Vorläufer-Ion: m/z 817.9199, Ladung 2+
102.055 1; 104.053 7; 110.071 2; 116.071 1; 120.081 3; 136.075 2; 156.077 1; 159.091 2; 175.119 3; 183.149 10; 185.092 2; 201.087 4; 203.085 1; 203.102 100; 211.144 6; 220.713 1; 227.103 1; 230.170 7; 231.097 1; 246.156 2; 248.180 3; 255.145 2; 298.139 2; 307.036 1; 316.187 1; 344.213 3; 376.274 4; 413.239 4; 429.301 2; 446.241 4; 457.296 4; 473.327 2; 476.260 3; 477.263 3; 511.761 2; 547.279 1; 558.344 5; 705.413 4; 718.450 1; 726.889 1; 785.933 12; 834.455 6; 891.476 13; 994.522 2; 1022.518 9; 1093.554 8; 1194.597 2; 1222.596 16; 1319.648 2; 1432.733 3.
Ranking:
1. (+229.16)-NITFEGMAEPLPS | 0.99
PTMs: a TMT 6/10/11-plex tag on the N-terminus; Calculated monoisotopic mass: 1633.8224 Da; Precursor error: +1.7 ppm; Intensity explained: 81%; Cleavages seen: 11 of 12; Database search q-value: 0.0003; Source protein: Exopolyphosphatase (DQK91_06970, A0A6P1ZKI2); Species: Oceanidesulfovibrio marinus; Neutral mass: 1633.825 Da; Termini: one end was not made by the enzyme; Order taken from the database: P12-S13
Annotated peaks: y2+ 203.102 | y3+ 316.187 | y4+ 413.239 | b1+ 344.213 | b2+ 457.296 | b3+ 558.344 | b4+ 705.413 | b5+ 834.455 | b6+ 891.476 | b7+ 1022.518 | b8+ 1093.554 | b9+ 1222.596 | b10+ 1319.648 | b11+ 1432.733 | y2-H2O+ 185.092 | a2+ 429.301 | a7+ 994.522 | a9+ 1194.597 | internal PL-CO 183.149 | internal AE 201.087 | internal MA 203.085 | internal PL 211.144 | internal EP 227.103 | internal AEP 298.139 | E immonium 102.055 | M immonium 104.053 | F immonium 120.081 | cleaved tag 230.170

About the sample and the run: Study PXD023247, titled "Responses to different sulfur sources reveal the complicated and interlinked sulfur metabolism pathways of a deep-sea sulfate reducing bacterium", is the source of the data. This sample is of Oceanidesulfovibrio marinus origin. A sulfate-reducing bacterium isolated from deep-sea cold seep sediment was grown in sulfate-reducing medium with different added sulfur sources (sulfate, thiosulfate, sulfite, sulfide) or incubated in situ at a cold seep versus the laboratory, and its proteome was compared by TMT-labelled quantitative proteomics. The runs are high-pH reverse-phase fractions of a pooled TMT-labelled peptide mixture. Enzymatic digestion was performed using trypsin. Mass spectrometer: Q Exactive Plus. Fragmentation method: HCD.